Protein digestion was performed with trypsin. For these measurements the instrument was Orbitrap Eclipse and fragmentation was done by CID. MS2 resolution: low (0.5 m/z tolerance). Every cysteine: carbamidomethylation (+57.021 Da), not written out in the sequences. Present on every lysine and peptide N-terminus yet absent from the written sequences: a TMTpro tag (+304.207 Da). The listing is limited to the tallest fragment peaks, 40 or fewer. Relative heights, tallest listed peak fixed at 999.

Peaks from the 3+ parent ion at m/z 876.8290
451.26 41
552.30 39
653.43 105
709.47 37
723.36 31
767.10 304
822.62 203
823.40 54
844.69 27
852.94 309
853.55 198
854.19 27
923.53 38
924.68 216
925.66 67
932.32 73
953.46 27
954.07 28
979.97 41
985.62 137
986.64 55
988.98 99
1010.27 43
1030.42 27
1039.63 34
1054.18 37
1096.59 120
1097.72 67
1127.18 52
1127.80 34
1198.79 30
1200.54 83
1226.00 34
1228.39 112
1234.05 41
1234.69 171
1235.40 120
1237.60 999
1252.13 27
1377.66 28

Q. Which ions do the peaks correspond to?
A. 451.26 [y1 +K]; 552.30 [y2 +T]; 653.43 [y3 +T]; 924.68 [y6 +GTI]; 1039.63 [y7 +D]; 1096.59 [y8 +G]; 822.62 [y10^2+ +KD]; 953.46 [y12^2+ +FD]; 1010.27 [y13^2+ +L]; 1127.18 [y15^2+ +FS]; 723.36 [b4]; 985.62 [b6 +FD]; 709.47 [b7^2+ +K]; 767.10 [b8^2+ +D]; 852.94 [b10^2+ +GD]; 932.32 [b12^2+ +GT]; 988.98 [b13^2+ +I]; 925.66 [y6 13C]; 986.64 [b6 13C]; 1097.72 [y8 13C]

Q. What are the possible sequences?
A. AFSLFDKDGDGTITTK
Conf.: high, 99%

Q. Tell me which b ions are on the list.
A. b4, b6, b7, b8, b10, b12 and b13.